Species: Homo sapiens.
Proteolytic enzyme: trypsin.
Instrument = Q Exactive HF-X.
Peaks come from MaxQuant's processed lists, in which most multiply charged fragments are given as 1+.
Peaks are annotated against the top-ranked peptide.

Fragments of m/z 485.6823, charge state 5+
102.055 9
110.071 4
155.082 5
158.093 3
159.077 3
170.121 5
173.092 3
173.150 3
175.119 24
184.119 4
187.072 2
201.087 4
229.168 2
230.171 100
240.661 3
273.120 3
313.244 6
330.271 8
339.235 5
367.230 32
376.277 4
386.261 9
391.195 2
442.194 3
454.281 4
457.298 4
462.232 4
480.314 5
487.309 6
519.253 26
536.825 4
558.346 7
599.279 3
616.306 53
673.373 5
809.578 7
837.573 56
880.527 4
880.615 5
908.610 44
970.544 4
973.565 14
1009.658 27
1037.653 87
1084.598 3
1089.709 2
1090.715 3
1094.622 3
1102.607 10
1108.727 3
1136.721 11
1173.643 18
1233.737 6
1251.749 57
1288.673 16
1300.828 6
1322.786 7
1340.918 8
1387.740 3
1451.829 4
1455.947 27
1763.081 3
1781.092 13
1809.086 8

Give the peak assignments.
  102.06 imm(E)
  110.07 imm(H)
  155.08 int. PG
  158.09 y1-NH3
  159.08 int. DA-CO
  173.09 int. AT
  175.12 y1
  184.12 b1++
  187.07 int. DA
  201.09 int. AE
  230.17 whole tag
  240.66 b2++
  273.12 y2-NH3
  339.24 a1
  367.23 b1
  391.20 y3
  442.19 int. PGATD
  462.23 y4
  480.31 b2
  487.31 int. EK[+229.1629]
  519.25 y5
  558.35 int. K[+229.1629]AE
  599.28 y6-NH3
  616.31 y6
  673.37 int. DAEK[+229.1629]
  809.58 a3
  837.57 b3
  880.62 a4
  908.61 b4
  973.57 y7
  1009.66 a5
  1037.65 b5
  1084.60 y8-H2O
  1102.61 y8
  1108.73 a6
  1136.72 b6
  1173.64 y9
  1233.74 b7-H2O
  1251.75 b7
  1288.67 y10
  1322.79 b8
  1387.74 y11
  1451.83 b9
  1781.09 a10
  1809.09 b10

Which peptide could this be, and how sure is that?
1. [+229.1629]-HLK[+229.1629]AEVDAEK[+229.1629]PGATDR (near certain, 99%)

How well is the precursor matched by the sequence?
Calculated m/z 485.6821 implies an error of +0.4 ppm.

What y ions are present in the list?
y1, y3, y4, y5, y6, y7, y8, y9, y10 and y11.

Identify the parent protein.
Rho guanine nucleotide exchange factor 1 (ARHGEF1, Q92888), residues 286 to 301.

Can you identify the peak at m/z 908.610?
Ion: b4. m/z: 908.610. Corresponds to the first 4 residues (HLKA), charge 1+.